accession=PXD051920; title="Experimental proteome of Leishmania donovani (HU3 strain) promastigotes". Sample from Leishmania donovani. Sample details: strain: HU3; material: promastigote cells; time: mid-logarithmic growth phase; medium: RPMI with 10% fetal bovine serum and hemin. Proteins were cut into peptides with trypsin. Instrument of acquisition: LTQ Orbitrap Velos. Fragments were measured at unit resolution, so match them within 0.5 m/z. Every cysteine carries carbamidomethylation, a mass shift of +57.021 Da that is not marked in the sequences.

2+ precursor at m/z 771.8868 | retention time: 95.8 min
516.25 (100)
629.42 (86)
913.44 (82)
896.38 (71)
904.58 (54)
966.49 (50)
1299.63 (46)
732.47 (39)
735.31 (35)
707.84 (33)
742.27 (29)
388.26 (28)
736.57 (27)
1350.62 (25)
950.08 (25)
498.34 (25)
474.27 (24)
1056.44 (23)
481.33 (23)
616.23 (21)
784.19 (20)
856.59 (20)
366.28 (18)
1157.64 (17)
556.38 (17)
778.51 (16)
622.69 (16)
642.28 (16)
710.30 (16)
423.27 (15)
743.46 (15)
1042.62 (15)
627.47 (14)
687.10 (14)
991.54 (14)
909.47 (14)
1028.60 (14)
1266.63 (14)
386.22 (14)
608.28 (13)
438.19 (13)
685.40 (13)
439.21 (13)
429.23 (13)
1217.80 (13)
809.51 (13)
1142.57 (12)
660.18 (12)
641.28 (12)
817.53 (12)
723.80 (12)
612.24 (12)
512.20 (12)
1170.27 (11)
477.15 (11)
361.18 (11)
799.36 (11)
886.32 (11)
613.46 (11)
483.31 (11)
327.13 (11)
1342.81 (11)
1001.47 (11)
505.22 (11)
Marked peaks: 386.22 b5 | 388.26 y3 | 483.31 b6-H2O | 498.34 y4-H2O | 516.25 y4 | 612.24 b7-H2O or y5-NH3 | 629.42 y5 | 687.10 b8 | 707.84 y14²⁺ | 742.27 y6 | 743.46 y6 iso1 | 856.59 y7 | 896.38 b10-H2O | 913.44 y8 | 1042.62 y9 | 1157.64 y10 | 1342.81 y13 | 1350.62 b14-H2O
Proposed sequence: EAAGGDEGNLLQNVR
Confidence in the match: very high
Next best: none
Precursor mass error: +10.1 ppm
Bond coverage: 10 of 14
Precursor neutral mass: 1541.759 Da
Order not shown by the fragments: A3-G5, N13-R15